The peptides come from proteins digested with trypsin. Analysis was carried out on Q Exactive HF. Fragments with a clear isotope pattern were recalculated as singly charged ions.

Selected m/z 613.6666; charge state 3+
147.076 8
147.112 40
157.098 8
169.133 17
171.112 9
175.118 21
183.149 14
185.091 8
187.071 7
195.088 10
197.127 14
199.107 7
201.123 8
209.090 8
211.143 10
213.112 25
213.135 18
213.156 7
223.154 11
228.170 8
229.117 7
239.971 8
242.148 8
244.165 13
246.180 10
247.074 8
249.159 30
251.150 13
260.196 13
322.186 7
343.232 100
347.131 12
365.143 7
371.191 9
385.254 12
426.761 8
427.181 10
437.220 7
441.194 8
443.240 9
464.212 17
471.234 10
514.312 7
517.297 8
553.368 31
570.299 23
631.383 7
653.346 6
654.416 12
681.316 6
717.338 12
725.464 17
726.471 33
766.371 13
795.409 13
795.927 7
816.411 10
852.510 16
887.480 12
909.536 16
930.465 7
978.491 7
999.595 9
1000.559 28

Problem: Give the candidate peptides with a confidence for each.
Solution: YLGHVM[Oxidation]VNGPTTPIPVK [very strong, 99%]

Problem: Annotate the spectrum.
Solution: 147.112 = y1; 246.180 = y2; 343.232 = y3; 553.368 = y5; 654.416 = y6; 852.510 = y8; 426.761 = y8(2+); 909.536 = y9; 471.234 = b4; 570.299 = b5; 717.338 = b6; 816.411 = b7; 228.170 = y2-H2O; 249.159 = a2; 443.240 = a4

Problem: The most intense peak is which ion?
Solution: The ion observed at m/z 343.232 is y3. It represents the last 3 residues (PVK), charge 1+.